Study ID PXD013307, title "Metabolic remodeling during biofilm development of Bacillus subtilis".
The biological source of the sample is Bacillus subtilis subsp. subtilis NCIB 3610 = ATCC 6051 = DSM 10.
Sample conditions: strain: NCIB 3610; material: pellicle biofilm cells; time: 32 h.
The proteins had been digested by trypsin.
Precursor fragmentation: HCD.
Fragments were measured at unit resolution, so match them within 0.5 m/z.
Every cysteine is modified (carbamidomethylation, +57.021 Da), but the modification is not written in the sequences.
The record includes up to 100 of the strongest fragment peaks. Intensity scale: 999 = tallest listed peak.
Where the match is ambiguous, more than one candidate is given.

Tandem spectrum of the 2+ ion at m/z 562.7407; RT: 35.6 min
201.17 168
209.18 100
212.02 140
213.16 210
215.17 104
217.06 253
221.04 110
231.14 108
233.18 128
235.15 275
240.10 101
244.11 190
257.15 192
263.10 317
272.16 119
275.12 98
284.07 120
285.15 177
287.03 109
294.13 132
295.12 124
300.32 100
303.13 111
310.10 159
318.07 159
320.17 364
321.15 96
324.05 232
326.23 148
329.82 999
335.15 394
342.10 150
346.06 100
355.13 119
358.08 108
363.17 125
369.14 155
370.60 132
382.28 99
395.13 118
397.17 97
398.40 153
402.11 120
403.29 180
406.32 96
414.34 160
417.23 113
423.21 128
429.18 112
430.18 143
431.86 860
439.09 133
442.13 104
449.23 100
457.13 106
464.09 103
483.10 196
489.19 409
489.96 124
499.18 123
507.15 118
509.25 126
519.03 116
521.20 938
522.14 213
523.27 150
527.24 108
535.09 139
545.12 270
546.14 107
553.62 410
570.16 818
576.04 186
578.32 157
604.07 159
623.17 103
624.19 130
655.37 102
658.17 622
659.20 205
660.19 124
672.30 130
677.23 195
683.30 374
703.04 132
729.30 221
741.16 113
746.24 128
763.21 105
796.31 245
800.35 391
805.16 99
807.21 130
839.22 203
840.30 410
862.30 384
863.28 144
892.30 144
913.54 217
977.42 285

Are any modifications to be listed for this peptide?
No.

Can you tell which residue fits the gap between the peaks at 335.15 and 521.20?
The spacing of 186.05 matches tryptophan (W), whose residue mass is 186.08.

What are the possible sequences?
FDGFHWCR
Posterior probability: 0.99

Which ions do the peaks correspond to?
335.15 → y2
521.20 → y3
658.17 → y4
329.82 → y4++
862.30 → y6
431.86 → y6++
977.42 → y7
489.19 → y7++
263.10 → b2
320.17 → b3
235.15 → a2
553.62 → precursor-H2O++
522.14 → y3 13C
659.20 → y4 13C
863.28 → y6 13C

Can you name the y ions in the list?
y2, y3, y4, y6 and y7.

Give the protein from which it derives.
Sensory transduction protein BceR (bceR, O34951), residues 58 to 65.

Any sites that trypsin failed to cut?
No site was missed.